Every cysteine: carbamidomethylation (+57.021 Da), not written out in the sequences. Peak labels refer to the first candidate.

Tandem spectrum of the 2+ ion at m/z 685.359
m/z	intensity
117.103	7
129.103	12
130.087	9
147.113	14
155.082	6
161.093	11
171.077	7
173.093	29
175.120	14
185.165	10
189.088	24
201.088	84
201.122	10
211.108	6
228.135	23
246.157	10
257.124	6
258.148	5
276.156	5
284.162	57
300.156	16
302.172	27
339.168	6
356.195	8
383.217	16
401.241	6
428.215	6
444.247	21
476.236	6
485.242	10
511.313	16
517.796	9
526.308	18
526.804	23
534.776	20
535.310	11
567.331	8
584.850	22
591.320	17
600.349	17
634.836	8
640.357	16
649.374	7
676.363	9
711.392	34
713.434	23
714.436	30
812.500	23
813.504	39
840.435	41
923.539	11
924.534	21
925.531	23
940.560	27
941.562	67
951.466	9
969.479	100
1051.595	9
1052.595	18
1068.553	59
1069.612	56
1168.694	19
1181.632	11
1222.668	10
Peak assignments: a(2) at 161.093, b(2)-18 at 171.077, internal EA-28 at 173.093, y(1) at 175.120, b(2) at 189.088, internal EA at 201.088, internal SL at 201.122, y(2) at 246.157, b(3)-18 at 284.162, b(3) at 302.172, y(3) at 383.217, b(4) at 401.241, y(8)-18^2 at 476.236, y(8)^2 at 485.242, y(4) at 511.313, y(9)^2 at 534.776, y(10)^2 at 591.320, y(11)^2 at 634.836, y(5) at 640.357, y(6) at 711.392, y(7) at 840.435, y(8)-18 at 951.466, y(8) at 969.479, y(9) at 1068.553, y(10) at 1181.632
Sequence: TSLVEEAEKHAR
Match confidence: near certain
PTMs: none
Molecular formula: C57H96N18O21
Theoretical neutral mass: 1368.6997 Da
Bonds covered: 11 of 11
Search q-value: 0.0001
Protein match: Laminin subunit alpha-3 (LAMA3, Q16787)
Position in protein: 2136-2147
Stretches of unproven order: none

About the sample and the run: The sample was obtained from Homo sapiens. Sample conditions: material: integrin adhesion complexes from keratinocytes; time: 72 h culture; extract: DTBP-crosslinked integrin adhesion complex isolation, in-gel trypsin digestion. The proteins were cleaved with trypsin. Spectrometer: Q Exactive HF.